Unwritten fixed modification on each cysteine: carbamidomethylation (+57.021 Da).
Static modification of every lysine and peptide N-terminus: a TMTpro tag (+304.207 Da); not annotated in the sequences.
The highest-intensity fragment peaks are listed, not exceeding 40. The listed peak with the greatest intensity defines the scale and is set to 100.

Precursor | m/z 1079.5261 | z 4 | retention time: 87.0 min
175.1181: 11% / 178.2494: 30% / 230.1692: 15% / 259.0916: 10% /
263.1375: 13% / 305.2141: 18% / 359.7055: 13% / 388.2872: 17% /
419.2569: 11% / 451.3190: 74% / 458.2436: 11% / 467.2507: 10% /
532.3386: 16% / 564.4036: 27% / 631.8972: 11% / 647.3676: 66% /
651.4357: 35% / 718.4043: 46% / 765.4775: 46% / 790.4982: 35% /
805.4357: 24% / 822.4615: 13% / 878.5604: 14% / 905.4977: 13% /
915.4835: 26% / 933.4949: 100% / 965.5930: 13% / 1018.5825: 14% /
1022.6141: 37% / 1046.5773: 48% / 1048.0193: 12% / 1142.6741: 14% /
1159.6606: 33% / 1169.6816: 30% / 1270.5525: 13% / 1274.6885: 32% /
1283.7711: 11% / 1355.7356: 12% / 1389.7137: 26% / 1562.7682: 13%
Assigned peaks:
259.0916: int. EE
263.1375: int. YV
305.2141: cleaved tag
419.2569: b1
451.3190: y1
532.3386: b2
564.4036: y2
647.3676: b3
651.4357: y3
718.4043: b4
765.4775: y4
805.4357: b5
878.5604: y5
905.4977: a6
915.4835: b6-H2O
933.4949: b6
965.5930: y6
1018.5825: a7
1022.6141: y7
1046.5773: b7
1159.6606: b8
1169.6816: y8
1274.6885: b9
1389.7137: b10
Top hit: NIDASQLLDDGNGENYVDYADGMEEIFGSLNSLK (almost certain, 99%)
Mods: only the fixed ones | Chemical formula: C174[13C]14H290N42[15N]4O67S | Calculated mass: 4314.0771 Da | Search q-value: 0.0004 | Protein match: Collagen alpha-1(V) chain (COL5A1, P20908) | Position in protein: 1586-1619 | Species: Homo sapiens

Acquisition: Source species: Homo sapiens. Sample conditions: strain: IMR-90; material: lung fibroblast culture supernatant (secretome); method: TMT multiplexed, Orbitrap Fusion Lumos; extract: tryptic peptides. Peptides were produced with trypsin as the protease.